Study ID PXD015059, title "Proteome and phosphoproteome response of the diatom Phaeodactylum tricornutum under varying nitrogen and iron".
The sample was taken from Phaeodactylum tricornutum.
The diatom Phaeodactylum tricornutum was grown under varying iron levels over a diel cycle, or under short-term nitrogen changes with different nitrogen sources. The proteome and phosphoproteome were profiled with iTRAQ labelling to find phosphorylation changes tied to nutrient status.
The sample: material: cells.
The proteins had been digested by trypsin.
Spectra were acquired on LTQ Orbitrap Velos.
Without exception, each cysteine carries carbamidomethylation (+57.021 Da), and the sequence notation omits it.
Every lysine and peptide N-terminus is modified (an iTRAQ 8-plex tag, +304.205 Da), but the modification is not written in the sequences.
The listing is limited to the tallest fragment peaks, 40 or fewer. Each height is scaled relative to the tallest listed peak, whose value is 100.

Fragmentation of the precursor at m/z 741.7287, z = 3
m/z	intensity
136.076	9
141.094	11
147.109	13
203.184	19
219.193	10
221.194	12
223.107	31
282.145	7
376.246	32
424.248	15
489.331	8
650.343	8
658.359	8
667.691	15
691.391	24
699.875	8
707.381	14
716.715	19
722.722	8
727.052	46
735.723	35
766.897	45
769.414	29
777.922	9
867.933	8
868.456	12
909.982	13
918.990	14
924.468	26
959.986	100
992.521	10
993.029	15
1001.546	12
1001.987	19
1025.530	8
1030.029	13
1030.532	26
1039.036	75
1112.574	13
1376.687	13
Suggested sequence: ALSDRTYSTVRPTTFFG
Match probability: 99%
Mods: only the fixed ones
Chemical formula: C93[13C]7H155N26[15N]O30
Intensity explained: 46%
Bonds covered: 10 of 16
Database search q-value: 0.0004
Source protein: 60S ribosomal protein L18a (PTTT1_LOCUS14136, A0A8J9T2G5)
Location: 167-183
Organism: Phaeodactylum tricornutum
Residues whose order the peaks leave open: S3-D4, T6-Y7, P12-F15, F16-G17
Peak assignments:
Imm-Y 136.08
y(2) 223.11
b(1) 376.25
b(5)++ 424.25
b(2) 489.33
b(9)++ 650.34
b(4) 691.39
b(10)++ 699.88
p-H2O+++ 735.72
y(13)++ 766.90
b(11)-NH3++ 769.41
b(11)++ 777.92
y(15)++ 867.93
b(13)-NH3++ 868.46
b(14)-NH3++ 918.99
y(16)++ 924.47
b(15)-NH3++ 992.52
b(15)-NH3++ iso1 993.03
y(9) 1025.53
y(10) 1112.57
y(12) 1376.69